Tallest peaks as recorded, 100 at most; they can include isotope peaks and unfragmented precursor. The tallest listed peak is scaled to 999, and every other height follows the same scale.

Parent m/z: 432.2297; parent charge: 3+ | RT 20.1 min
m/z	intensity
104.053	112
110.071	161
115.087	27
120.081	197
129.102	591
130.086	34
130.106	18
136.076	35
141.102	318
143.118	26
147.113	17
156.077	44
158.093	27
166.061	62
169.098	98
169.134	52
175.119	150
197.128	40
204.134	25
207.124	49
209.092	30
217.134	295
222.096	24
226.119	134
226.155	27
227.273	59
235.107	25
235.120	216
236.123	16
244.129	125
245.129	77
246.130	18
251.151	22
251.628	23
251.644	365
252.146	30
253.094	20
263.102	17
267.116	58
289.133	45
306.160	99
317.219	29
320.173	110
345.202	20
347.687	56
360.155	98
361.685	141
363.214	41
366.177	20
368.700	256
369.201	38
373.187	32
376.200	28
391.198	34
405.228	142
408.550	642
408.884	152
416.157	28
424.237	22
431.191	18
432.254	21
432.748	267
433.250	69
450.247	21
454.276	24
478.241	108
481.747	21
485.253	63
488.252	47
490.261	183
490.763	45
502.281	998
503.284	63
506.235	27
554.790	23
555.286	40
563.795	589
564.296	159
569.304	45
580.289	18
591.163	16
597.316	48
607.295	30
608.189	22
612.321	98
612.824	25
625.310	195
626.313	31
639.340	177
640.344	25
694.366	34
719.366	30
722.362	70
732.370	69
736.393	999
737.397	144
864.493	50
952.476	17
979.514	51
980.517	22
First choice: APFDKPHPVMR
Estimated probability: 0.99
Theoretical neutral mass: 1293.6652 Da; Precursor mass error: +1.6 ppm; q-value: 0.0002; Termini: one end was not made by the enzyme
Labelled peaks: 104.053 -> M immonium; 110.071 -> H immonium; 120.081 -> F immonium; 141.102 -> a2+; 158.093 -> y1-NH3+; 169.098 -> b2+; 169.134 -> internal-PV-CO; 175.119 -> y1+; 197.128 -> internal-PV; 207.124 -> internal-PH-CO; 217.134 -> internal-PF-CO; 226.155 -> internal-KP; 235.107 -> internal-FD-CO; 235.120 -> internal-PH; 236.123 -> internal-PH M+1; 244.129 -> internal-DK; 245.129 -> internal-PF; 246.130 -> internal-PF M+1; 251.644 -> y4++; 252.146 -> y4++ M+1; 263.102 -> internal-FD; 289.133 -> y2-NH3+; 306.160 -> y2+; 320.173 -> y5++; 360.155 -> internal-PFD; 363.214 -> internal-KPH; 368.700 -> y6++; 369.201 -> y6++ M+1; 376.200 -> y9+++; 391.198 -> internal-FDK; 405.228 -> y3+; 408.550 -> y10+++; 408.884 -> y10+++ M+1; 424.237 -> y7-NH3++; 478.241 -> internal-DKPH; 481.747 -> y8-NH3++; 485.253 -> y4-NH3+; 488.252 -> internal-PFDK; 490.261 -> y8++; 490.763 -> y8++ M+1; 502.281 -> y4+; 503.284 -> y4+ M+1; 554.790 -> y9-H2O++; 555.286 -> y9-NH3++; 563.795 -> y9++; 564.296 -> y9++ M+1; 612.321 -> y10++; 612.824 -> y10++ M+1; 639.340 -> y5+; 640.344 -> y5+ M+1; 719.366 -> y6-NH3+; 722.362 -> internal-PFDKPH; 736.393 -> y6+; 737.397 -> y6+ M+1; 864.493 -> y7+; 979.514 -> y8+; 980.517 -> y8+ M+1

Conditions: Proteins were cut into peptides with trypsin. Ion dissociation was performed by HCD.